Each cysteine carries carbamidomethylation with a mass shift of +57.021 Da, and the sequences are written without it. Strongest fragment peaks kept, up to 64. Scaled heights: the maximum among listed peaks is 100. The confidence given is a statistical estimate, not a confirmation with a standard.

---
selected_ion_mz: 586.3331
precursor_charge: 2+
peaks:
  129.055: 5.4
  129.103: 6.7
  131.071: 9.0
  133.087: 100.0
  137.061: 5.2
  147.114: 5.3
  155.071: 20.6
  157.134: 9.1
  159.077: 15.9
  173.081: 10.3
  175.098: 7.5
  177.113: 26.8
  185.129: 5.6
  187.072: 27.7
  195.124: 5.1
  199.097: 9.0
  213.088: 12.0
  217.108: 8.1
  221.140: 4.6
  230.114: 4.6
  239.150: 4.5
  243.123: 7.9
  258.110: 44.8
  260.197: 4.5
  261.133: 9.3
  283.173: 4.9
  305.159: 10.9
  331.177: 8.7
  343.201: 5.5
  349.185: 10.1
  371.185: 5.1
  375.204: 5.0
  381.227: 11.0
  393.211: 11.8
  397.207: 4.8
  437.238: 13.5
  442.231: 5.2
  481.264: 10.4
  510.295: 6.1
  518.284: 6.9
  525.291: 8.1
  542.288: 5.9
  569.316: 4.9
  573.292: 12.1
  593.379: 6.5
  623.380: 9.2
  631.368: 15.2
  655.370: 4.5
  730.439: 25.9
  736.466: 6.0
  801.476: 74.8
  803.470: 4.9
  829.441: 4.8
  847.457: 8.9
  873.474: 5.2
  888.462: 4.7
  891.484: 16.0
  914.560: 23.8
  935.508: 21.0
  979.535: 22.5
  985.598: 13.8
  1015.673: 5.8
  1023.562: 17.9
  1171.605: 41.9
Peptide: N[Deamidated]AAIAVLEELK (confidence 98%)
Theoretical neutral mass: 1170.6496 Da
Mass error: +1.7 ppm
Intensity explained: 32%
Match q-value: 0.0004
Species: Homo sapiens
Precursor neutral mass: 1170.652 Da
Order not fixed by the main ion series: N1-A2
Peak assignments: y1-H2O 129.103 | y1 147.114 | a2 159.077 | b2 187.072 | a3 230.114 | b3 258.110 | y2 260.197 | b5 442.231 | y4 518.284 | y5 631.368 | y6 730.439 | y7 801.476 | y8 914.560 | y9 985.598

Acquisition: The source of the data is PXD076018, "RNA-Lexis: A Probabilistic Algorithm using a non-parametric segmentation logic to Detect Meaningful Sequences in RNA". In terms of species, the sample is from Homo sapiens. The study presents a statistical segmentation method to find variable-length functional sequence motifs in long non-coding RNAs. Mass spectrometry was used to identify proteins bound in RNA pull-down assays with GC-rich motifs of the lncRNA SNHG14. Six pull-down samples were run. Enzymatic digestion was performed using trypsin. MS/MS acquired on Orbitrap Exploris 480. Fragment peaks have been charge-reduced to 1+ wherever their charge could be determined.